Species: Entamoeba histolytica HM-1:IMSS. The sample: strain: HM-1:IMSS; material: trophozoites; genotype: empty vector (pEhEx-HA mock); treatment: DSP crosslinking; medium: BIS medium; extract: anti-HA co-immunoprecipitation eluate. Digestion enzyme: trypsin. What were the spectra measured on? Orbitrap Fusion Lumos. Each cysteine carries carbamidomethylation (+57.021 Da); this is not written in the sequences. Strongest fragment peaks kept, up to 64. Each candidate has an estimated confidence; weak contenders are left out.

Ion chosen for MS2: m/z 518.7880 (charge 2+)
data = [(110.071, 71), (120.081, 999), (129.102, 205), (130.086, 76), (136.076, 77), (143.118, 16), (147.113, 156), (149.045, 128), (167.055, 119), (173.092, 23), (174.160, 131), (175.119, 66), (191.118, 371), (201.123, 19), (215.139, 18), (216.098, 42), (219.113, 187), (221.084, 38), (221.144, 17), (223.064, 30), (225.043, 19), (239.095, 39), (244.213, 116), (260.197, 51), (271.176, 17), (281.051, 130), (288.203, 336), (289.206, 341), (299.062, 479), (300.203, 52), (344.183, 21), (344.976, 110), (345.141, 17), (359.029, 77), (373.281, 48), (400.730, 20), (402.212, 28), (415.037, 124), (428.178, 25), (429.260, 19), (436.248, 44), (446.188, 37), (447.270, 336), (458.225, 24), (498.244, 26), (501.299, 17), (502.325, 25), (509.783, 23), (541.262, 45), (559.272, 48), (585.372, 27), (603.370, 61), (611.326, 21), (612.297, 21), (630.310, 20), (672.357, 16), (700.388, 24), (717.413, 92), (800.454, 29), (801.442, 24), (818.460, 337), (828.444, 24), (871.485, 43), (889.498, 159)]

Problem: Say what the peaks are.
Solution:
120.081,imm F
129.102,y1-H2O
130.086,y1-NH3
147.113,y1
173.092,int. AT
191.118,a2
216.098,int. TN
219.113,b2
260.197,y2
344.183,int. TEL
345.141,int. NTE
373.281,y3
400.730,y7-H2O²⁺
436.248,y8-H2O²⁺
446.188,int. TNTE
458.225,int. NTEL
502.325,y4
509.783,p-H2O²⁺
603.370,y5
700.388,y6-NH3
717.413,y6
800.454,y7-H2O
801.442,y7-NH3
818.460,y7
871.485,y8-H2O
889.498,y8

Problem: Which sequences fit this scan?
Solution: FATNTELIK [0.99]

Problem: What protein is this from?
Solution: T-complex protein 1 subunit zeta (EHI_178980, C4LUW1), residues 780 to 788; the same sequence is also encoded elsewhere (other genes: 1).